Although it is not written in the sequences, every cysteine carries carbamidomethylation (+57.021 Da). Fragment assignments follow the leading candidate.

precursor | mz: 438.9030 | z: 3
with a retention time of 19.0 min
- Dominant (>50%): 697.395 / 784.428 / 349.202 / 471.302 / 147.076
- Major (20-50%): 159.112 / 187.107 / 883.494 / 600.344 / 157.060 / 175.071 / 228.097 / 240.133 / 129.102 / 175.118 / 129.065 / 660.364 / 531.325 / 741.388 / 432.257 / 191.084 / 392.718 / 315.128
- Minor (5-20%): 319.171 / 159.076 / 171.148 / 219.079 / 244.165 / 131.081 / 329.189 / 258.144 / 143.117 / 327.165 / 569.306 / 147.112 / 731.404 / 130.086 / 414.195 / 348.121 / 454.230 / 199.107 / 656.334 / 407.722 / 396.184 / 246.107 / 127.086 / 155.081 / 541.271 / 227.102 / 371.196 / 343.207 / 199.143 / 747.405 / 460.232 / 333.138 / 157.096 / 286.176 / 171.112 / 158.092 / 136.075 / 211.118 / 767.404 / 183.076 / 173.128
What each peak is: {"147.112": "y(1)", "244.165": "y(2)", "471.302": "y(4)", "600.344": "y(5)", "697.395": "y(6)", "349.202": "y(6) 2+", "784.428": "y(7)", "392.718": "y(7) 2+", "883.494": "y(8)", "175.071": "b(2)", "246.107": "b(3)", "333.138": "b(4)", "129.102": "y(1)-H2O", "130.086": "y(1)-NH3", "767.404": "y(7)-NH3", "157.060": "b(2)-H2O", "228.097": "b(3)-H2O", "315.128": "b(4)-H2O", "414.195": "b(5)-H2O", "147.076": "a(2)", "131.081": "int SA-CO", "159.076": "int SA", "159.112": "int SV-CO", "171.148": "int VV-CO", "187.107": "int SV", "199.107": "int PE-CO", "199.143": "int VV", "227.102": "int PE", "240.133": "int ASV-H2O", "258.144": "int ASV", "286.176": "int SVV"}
Matches:
1) SSASVVSPEARPK (confidence 99%)
Modified residues: none
Calculated monoisotopic mass: 1313.6939 Da
Share of listed intensity explained: 69%
Bonds covered: 10 of 12
Species: Mus musculus
Precursor neutral mass: 1313.687 Da
Probable co-eluting peptide: M[Oxidation]AEVIGSR (2+), giving y(1) 175.118, b(2) 219.079, y(3) 319.171, b(3) 348.121, y(4) 432.257, y(5) 531.325, y(6) 660.364, y(7) 731.404

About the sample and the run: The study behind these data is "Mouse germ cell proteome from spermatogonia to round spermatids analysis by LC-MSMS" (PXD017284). This one is from Mus musculus. Conditions of this sample: material: male germ cells; fraction: fraction 2. Digested with trypsin. How were the spectra acquired? On Q Exactive HF, using HCD.